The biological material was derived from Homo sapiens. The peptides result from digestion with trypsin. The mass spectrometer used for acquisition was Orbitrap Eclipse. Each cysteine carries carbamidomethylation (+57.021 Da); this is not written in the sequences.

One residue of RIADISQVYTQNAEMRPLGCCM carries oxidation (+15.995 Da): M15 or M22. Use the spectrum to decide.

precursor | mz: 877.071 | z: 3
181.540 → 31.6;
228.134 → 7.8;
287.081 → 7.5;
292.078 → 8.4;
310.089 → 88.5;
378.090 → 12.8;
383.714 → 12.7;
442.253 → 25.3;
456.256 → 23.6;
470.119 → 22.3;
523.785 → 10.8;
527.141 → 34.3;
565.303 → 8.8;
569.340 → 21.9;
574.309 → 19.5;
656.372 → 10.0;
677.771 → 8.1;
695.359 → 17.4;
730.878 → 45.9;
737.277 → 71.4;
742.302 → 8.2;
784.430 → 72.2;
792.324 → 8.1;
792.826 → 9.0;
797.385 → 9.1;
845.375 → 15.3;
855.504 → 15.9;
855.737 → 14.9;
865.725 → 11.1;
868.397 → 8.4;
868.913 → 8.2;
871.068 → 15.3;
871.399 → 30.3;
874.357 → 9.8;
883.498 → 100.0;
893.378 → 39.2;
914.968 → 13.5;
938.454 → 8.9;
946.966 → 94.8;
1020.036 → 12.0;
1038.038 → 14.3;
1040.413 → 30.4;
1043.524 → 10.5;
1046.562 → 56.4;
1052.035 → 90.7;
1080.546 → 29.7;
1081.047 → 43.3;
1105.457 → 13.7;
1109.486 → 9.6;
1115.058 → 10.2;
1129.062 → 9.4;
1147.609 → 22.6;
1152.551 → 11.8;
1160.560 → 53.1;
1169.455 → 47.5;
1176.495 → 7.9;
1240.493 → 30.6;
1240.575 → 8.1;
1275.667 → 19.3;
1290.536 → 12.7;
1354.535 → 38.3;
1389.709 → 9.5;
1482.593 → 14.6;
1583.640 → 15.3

The fragment evidence, y2 at 310.089, b16++ at 946.966 and b18++ at 1052.035, agrees with M15 but not with M22. The position is M15, as in RIADISQVYTQNAEM[+15.9949]RPLGCCM.

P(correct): 0.99
Peak identities:
y2: 310.089
y3: 470.119
y4: 527.141
y6: 737.277
y7: 893.378
y8: 1040.413
y9: 1169.455
y10: 1240.493
y11: 1354.535
y11++: 677.771
y12: 1482.593
y13: 1583.640
y13++: 792.324
b4: 456.256
b5: 569.340
b6: 656.372
b7: 784.430
b8: 883.498
b8++: 442.253
b9: 1046.562
b9++: 523.785
b10: 1147.609
b10++: 574.309
b11: 1275.667
b12: 1389.709
b12++: 695.359
b13++: 730.878
b15++: 868.913
b16++: 946.966
b18++: 1052.035
b19++: 1080.546
b20++: 1160.560
b21++: 1240.575
y2-H2O: 292.078
y9-CH4SO: 1105.457
y10-CH4SO: 1176.495
y11-CH4SO: 1290.536
b7-H2O++: 383.714
b10-H2O++: 565.303
b16-NH3++: 938.454
b18-NH3++: 1043.524
a8: 855.504
parent-CH4SO+++: 855.737
parent-H2O+++: 871.068
parent-NH3+++: 871.399
internal-QV: 228.134
internal-GCC: 378.090
y13++ iso1: 792.826
b19++ iso1: 1081.047